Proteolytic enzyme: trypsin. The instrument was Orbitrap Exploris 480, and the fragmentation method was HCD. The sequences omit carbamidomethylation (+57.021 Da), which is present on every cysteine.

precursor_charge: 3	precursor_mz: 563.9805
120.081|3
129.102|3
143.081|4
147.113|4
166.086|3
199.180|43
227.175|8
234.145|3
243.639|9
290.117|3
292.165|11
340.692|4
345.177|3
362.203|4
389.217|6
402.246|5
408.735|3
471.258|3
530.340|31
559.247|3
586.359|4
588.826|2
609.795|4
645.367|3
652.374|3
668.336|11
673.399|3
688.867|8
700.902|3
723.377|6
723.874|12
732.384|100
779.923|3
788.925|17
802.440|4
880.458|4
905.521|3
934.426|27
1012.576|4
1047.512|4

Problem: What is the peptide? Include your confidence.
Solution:
1. LISAERDFIDQRVK: 99%

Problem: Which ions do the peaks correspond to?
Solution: y1+ (147.113); y4+ (530.340); y5+ (645.367); y7+ (905.521); y9++ (588.826); y11++ (688.867); y12++ (732.384); y13++ (788.925); b2+ (227.175); y1-H2O+ (129.102); y12-H2O++ (723.377); y12-NH3++ (723.874); y13-H2O++ (779.923); b6-H2O+ (652.374); a2+ (199.180); immonium F (120.081)

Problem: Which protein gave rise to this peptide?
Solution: T-complex protein 1 subunit zeta (LOC113496326, A0A7E5VT10), residues 259 to 272.

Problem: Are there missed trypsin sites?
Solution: Cleavage did not occur after R6 and R12; the total is 2.

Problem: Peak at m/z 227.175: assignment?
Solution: The peak at m/z 227.175 is b2+: the first 2 residues (LI), charge 1+.

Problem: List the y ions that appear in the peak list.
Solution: y1, y4, y5, y7, y9, y11, y12 and y13.